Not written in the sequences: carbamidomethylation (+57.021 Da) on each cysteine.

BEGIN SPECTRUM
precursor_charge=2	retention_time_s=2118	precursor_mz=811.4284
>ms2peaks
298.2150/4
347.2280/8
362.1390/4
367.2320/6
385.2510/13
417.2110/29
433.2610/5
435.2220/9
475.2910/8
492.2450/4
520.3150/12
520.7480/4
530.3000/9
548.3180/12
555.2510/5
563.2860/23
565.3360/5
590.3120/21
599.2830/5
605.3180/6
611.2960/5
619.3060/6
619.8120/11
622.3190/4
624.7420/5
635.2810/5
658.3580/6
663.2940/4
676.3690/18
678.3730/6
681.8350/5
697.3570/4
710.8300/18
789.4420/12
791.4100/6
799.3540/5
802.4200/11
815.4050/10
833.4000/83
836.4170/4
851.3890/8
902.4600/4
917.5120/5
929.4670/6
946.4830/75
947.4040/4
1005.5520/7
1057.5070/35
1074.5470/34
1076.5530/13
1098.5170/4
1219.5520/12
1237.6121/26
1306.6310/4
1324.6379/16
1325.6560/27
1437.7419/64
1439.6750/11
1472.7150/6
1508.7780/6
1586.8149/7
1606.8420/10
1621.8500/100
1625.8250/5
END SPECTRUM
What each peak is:
347.2280  y3 +SIK
475.2910  y4 +Q
590.3120  y5 +D
833.4000  y7 +NE
417.2110  y7^2
946.4830  y8 +L
1074.5470  y9 +Q
1237.6121  y10 +Y
619.3060  y10^2
1324.6379  y11 +S
1437.7419  y12 +I
1508.7780  y13 +A
298.2150  b3 +LAI
385.2510  b4 +S
548.3180  b5 +Y
676.3690  b6 +Q
789.4420  b7 +L
815.4050  y7-H2O
929.4670  y8-NH3
1057.5070  y9-NH3
1306.6310  y11-H2O
367.2320  b4-H2O
530.3000  b5-H2O
658.3580  b6-H2O
520.3150  a5
802.4200  p-H2O^2
1621.8500  p
492.2450  internal ISYQ
Possible identities:
* LAISYQLNEDQSIK, probability 99%
Modifications: none | Calculated monoisotopic mass: 1620.8359 Da | Mass error: +3.9 ppm | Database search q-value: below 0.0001 | Source protein: isocitrate dehydrogenase (NADP(+)) (SAMN05444388_10680, A0A1M5PWA5) | Protein positions: 508-521 | Organism: Flavobacterium johnsoniae | Observed mass: 1620.842 Da

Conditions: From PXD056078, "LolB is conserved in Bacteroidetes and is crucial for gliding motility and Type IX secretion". Species of origin: Flavobacterium johnsoniae. Membranes pelleted by ultracentrifugation, inner membrane solubilized with N-lauroylsarcosine; FASP trypsin digestion; nanoElute2 60 min gradient, C18 25 cm column; timsTOF Pro PASEF; PEAKS label-free quantification. Cleavage enzyme: trypsin. Recorded on timsTOF Pro.